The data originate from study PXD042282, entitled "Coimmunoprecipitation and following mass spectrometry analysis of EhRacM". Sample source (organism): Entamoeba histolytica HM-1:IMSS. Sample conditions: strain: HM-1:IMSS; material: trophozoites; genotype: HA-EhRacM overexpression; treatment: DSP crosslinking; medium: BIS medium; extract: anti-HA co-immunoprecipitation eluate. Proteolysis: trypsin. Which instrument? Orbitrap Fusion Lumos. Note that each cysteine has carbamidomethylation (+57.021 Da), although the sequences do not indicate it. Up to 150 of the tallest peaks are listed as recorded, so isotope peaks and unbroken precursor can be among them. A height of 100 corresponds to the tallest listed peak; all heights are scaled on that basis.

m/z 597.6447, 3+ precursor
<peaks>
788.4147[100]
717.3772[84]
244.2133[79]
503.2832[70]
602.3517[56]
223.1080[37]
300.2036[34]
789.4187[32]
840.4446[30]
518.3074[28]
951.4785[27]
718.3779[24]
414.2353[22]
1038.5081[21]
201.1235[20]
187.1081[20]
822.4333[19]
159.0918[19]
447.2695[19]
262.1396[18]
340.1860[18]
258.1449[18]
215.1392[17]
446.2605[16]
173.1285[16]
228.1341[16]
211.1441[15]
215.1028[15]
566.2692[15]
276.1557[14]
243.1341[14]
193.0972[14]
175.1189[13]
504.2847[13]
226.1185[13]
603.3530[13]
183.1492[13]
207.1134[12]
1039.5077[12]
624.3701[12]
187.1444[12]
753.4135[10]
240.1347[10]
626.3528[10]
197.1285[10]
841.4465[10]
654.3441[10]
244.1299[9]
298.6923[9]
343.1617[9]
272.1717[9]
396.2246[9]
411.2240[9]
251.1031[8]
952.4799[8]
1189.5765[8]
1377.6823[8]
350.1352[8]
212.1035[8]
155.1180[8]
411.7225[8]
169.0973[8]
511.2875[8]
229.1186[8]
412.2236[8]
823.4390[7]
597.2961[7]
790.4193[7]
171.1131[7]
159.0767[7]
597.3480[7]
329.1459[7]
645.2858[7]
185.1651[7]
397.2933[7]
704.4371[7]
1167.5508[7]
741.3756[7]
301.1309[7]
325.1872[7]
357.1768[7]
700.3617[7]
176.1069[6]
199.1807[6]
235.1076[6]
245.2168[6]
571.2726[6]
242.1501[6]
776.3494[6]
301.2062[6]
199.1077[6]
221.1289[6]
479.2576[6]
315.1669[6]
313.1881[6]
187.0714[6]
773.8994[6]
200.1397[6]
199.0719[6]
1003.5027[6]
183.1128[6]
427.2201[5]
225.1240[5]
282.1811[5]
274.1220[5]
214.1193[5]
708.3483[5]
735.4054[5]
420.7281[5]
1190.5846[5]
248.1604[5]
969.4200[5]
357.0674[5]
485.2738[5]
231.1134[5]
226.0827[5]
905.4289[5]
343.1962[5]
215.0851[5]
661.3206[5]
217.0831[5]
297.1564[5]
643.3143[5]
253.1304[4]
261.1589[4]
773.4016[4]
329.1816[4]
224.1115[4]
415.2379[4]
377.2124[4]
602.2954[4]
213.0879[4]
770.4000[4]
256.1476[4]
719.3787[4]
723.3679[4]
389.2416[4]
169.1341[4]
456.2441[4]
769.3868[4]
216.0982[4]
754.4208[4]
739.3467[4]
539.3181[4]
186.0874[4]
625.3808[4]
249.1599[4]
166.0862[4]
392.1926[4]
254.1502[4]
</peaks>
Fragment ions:
  159.08 int AD-28
  169.10 int AP
  171.11 int GL
  183.15 int PL-28
  187.07 int AD
  187.11 a2
  199.07 int ES-18
  199.11 b4-17^2+
  200.14 int KA
  207.11 int YA-28
  211.14 int PL
  214.12 int VGG
  215.10 b2
  215.14 int LE-28
  217.08 int ES
  223.11 int SY-28
  224.11 int SY-28 13C
  225.12 int LE-18
  228.13 int GGL
  235.11 int YA
  243.13 int LE
  244.13 int DK
  251.10 int SY
  256.15 b5^2+
  258.14 y2-18
  276.16 y2
  282.18 int APL
  315.17 int DKA
  325.19 b3-18
  329.15 int DVGG
  340.19 int PLE
  343.16 int ADVG
  343.20 b3
  350.14 int YAD
  357.18 int GGLE
  377.21 b7^2+
  389.24 y3
  396.22 b4-18
  411.22 int APLE
  414.24 b4
  415.24 b4 13C
  420.73 b8^2+
  427.22 int PLES
  446.26 y4
  485.27 y5-18
  503.28 y5
  504.28 y5 13C
  511.29 b5
  602.35 y6
  603.35 y6 13C
  624.37 b6
  661.32 int PLESYA
  717.38 y7
  718.38 y7 13C
  719.38 y7 13C2
  735.41 b7-18
  753.41 b7
  754.42 b7 13C
  770.40 y8-18
  788.41 y8
  789.42 y8 13C
  790.42 y8 13C2
  822.43 b8-18
  823.44 b8-18 13C
  840.44 b8
  841.45 b8 13C
  951.48 y9
  952.48 y9 13C
  1003.50 b9
  1038.51 y10
  1039.51 y10 13C
  1167.55 y11
  1189.58 b11
  1190.58 b11 13C
  1377.68 y13
Candidates:
#1 VDKAPLESYADVGGLEK	0.99
Modified residues: none
Molecular formula: C79H127N19O28
Error: +1.4 ppm
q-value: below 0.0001
Protein match: 26S protease regulatory subunit, putative (EHI_180350, C4M285)
Position in protein: 146-162
Taxon: Entamoeba histolytica
Measured neutral mass: 1789.912 Da